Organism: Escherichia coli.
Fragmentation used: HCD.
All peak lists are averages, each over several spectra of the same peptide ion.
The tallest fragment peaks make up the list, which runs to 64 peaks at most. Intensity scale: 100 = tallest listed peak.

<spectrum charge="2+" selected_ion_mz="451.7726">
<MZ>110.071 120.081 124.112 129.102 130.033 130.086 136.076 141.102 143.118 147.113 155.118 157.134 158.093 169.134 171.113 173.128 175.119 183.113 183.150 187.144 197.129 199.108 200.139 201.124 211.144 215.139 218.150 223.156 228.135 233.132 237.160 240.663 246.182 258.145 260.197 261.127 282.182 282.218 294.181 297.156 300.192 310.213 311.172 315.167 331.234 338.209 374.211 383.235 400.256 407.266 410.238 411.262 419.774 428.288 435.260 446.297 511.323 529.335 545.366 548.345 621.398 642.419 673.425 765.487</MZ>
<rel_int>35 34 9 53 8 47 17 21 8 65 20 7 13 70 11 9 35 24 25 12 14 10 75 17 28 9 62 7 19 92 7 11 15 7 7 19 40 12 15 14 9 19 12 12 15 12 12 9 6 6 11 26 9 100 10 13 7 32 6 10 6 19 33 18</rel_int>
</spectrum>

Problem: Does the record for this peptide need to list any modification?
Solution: Yes. Modification entry: oxidation on M1.

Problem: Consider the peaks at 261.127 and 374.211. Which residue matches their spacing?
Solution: With a residue mass of 113.084, leucine or isoleucine (L/I) matches the gap of 113.084.

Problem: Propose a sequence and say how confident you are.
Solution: M[+15.9949]LLTPLAK - 0.99

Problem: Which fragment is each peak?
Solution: 129.102 is y1-H2O, 130.086 is y1-NH3, 147.113 is y1, 197.129 is b2-CH4SO, 200.139 is y2-H2O, 201.124 is y2-NH3, 218.150 is y2, 233.132 is a2, 261.127 is b2, 282.182 is int PLA, 310.213 is b3-CH4SO, 331.234 is y3, 374.211 is b3, 383.235 is int TPLA, 411.262 is y4-NH3, 419.774 is precursor-CH4SO^2, 428.288 is y4, 511.323 is y5-H2O, 529.335 is y5, 621.398 is b6-CH4SO, 642.419 is y6